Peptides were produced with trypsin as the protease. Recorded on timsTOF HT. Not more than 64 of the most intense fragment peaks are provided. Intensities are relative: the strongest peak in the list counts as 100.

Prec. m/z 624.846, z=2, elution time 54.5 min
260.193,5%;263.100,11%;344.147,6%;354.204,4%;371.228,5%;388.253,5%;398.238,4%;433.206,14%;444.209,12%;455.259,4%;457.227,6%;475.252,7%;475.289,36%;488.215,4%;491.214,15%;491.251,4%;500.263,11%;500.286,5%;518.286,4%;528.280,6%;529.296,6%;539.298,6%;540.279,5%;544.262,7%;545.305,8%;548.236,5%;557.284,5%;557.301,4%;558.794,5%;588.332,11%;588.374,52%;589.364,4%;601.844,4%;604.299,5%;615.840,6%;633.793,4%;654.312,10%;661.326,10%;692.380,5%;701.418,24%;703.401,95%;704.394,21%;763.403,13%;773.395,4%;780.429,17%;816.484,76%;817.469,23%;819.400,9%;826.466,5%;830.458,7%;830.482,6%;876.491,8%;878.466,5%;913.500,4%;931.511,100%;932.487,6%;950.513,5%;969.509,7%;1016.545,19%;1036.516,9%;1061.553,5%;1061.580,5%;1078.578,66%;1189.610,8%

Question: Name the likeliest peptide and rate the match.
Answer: GIFN(+0.98)IDLSQIK [0.99]

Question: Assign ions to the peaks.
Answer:
260.19 y2
344.15 int N(+0.98)ID
371.23 y3-NH3
388.25 y3
433.21 b4
444.21 int DLSQ
457.23 int N(+0.98)IDL
475.29 y4
491.21 int FN(+0.98)ID
528.28 b5-H2O
588.37 y5
615.84 precursor-H2O^2+
661.33 b6
703.40 y6
816.48 y7
913.50 y8-H2O
931.51 y8
1061.55 y9-NH3
1078.58 y9

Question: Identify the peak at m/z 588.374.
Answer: The m/z 588.374 peak is y5, meaning the last 5 residues (LSQIK), charge 1+.